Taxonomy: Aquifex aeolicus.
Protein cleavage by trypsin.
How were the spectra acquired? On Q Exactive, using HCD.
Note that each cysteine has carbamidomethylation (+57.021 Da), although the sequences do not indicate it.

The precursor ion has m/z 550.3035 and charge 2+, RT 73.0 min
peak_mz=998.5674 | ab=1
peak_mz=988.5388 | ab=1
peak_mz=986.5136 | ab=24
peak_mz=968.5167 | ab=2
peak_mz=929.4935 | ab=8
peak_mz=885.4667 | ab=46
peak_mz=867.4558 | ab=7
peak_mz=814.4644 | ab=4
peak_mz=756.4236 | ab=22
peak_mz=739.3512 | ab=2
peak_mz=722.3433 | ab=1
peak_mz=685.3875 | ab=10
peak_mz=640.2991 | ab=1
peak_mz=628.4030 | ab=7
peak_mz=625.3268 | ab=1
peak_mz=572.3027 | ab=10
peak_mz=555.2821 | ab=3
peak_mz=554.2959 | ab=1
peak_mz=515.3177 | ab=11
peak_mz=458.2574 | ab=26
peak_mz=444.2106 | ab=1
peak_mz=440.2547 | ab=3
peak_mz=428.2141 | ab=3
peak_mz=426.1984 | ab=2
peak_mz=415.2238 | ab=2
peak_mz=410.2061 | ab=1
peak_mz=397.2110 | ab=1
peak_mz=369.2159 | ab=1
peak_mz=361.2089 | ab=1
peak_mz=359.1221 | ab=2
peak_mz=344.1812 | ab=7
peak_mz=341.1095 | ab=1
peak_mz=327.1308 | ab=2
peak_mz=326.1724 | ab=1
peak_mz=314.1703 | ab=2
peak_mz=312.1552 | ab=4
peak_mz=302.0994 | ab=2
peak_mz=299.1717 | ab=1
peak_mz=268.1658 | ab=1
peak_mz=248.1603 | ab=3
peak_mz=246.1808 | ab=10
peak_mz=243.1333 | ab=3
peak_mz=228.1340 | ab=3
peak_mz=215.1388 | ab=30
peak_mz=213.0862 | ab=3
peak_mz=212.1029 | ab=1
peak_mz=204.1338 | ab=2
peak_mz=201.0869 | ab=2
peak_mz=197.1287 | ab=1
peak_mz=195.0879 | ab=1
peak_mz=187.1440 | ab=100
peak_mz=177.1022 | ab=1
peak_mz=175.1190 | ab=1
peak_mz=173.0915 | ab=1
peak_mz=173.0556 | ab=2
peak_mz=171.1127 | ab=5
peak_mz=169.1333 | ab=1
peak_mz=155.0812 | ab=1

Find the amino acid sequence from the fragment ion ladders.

The neutral mass is 1098.592 Da for the 2+ precursor at m/z 550.3035.

Starting from water plus a proton (19.018), the y series reads from the C-terminus:
y2 246.1808: +227.1630 = a gap that fits K + V (order open)
y3 361.2089: +115.0281 = D
y4 458.2574: +97.0485 = P
y5 572.3027: +114.0453 = N
y6 685.3875: +113.0848 = L/I
y7 756.4236: +71.0361 = A
y8 885.4667: +129.0431 = E
Beyond the last y ion, up to the whole peptide (MH+): 214.13 = a gap that fits L/I + T (order open)

The b-ion series, read from the N-terminus, with a start of 1.007 (one proton):
b2 215.1388: +214.1315 = a gap that fits L/I + T (order open)
b3 344.1812: +129.0424 = E

These steps get as far as <gap 214.1315>EALNPD<gap 227.1630>, leaving the gaps open. Mass does not tell L from I, so L stands for either.

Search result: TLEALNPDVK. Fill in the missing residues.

214.1315 Da is TL, whose residues add up to 214.132.
227.1630 Da is VK, whose residues add up to 227.163.
Total: 1098.592 Da calculated, 1098.592 Da from the precursor.

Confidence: 99%
Annotated peaks: 246.18 -> y2; 361.21 -> y3; 458.26 -> y4; 572.30 -> y5; 685.39 -> y6; 756.42 -> y7; 885.47 -> y8; 215.14 -> b2; 344.18 -> b3; 440.25 -> y4-H2O; 554.30 -> y5-H2O; 555.28 -> y5-NH3; 867.46 -> y8-H2O; 197.13 -> b2-H2O; 326.17 -> b3-H2O; 397.21 -> b4-H2O; 187.14 -> a2; 173.09 -> int(EA-CO); 201.09 -> int(EA); 212.10 -> int(NP); 213.09 -> int(PD); 228.13 -> int(LN); 243.13 -> int(LE); 299.17 -> int(ALN); 312.16 -> int(PDV); 314.17 -> int(LEA); 327.13 -> int(NPD); 426.20 -> int(NPDV); 428.21 -> int(EALN)